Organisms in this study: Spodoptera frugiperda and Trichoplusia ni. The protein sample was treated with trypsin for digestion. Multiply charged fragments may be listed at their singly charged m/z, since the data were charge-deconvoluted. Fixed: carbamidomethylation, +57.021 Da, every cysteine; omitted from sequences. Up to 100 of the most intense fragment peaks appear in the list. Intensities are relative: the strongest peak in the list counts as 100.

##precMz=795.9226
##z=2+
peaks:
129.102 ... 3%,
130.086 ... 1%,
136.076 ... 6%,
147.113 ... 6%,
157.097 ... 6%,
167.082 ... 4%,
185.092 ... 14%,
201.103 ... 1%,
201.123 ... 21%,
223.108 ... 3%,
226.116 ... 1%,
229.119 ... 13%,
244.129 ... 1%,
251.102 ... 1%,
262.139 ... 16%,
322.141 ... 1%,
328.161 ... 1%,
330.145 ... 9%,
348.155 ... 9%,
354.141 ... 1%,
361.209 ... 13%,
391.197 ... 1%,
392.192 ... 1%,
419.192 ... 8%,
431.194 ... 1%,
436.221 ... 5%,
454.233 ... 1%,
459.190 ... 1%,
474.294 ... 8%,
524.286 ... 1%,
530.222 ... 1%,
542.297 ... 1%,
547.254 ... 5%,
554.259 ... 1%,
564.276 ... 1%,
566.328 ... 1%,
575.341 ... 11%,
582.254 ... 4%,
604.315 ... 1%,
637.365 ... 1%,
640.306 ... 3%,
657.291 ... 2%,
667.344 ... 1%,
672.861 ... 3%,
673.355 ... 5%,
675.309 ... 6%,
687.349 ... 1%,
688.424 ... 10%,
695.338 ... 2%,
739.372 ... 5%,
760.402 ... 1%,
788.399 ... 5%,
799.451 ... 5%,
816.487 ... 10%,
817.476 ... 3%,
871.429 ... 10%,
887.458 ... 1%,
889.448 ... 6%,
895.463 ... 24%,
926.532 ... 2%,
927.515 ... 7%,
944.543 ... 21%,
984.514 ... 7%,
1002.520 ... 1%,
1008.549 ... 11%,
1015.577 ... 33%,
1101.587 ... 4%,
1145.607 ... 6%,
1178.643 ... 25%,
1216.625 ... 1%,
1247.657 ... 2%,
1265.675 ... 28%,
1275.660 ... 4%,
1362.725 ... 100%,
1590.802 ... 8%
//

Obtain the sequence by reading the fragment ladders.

The precursor appears at m/z 795.9226 with charge 2+; its neutral mass is 1589.831 Da.

Start at 19.018 (water plus a proton) and follow the y series from the C-terminus:
y1 147.113: +128.095 = K
y2 262.139: +115.026 = D
y3 361.209: +99.070 = V
y4 474.294: +113.085 = L/I
y5 575.341: +101.047 = T
y6 688.424: +113.083 = L/I
y7 816.487: +128.063 = Q
y8 944.543: +128.056 = Q
y9 1015.577: +71.034 = A
y10 1178.643: +163.066 = Y
y11 1265.675: +87.032 = S
y12 1362.725: +97.050 = P
Between the last y ion and the whole peptide (MH+): 228.11 = a gap, perhaps D + L/I, or E + V, or M + P

What the steps support is (228.11 Da)PSYAQQLTLVDK; they leave the rest open. I and L are not distinguished.

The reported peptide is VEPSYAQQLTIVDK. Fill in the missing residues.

228.11 = VE (calculated 228.111)
Total: 1589.830 Da calculated, 1589.831 Da from the precursor.

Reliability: 0.99
Fragment matches: y1-H2O at 129.102, y1-NH3 at 130.086, imm. Y at 136.076, y1 at 147.113, PS-CO internal at 157.097, PS-H2O internal at 167.082, PS internal at 185.092, a2 at 201.123, SY-CO internal at 223.108, b2 at 229.119, y2-H2O at 244.129, SY internal at 251.102, y2 at 262.139, SYA internal at 322.141, AQQ internal at 328.161, PSY-H2O internal at 330.145, PSY internal at 348.155, y3 at 361.209, PSYA internal at 419.192, y4 at 474.294, PSYAQ internal at 547.254, y5 at 575.341, y12-H2O++ at 672.861, y12-NH3++ at 673.355, PSYAQQ internal at 675.309, y6 at 688.424, y7-NH3 at 799.451, y7 at 816.487, y8-H2O at 926.532, y8-NH3 at 927.515, y8 at 944.543, y9 at 1015.577, y10 at 1178.643, y11-H2O at 1247.657, y11 at 1265.675, y12 at 1362.725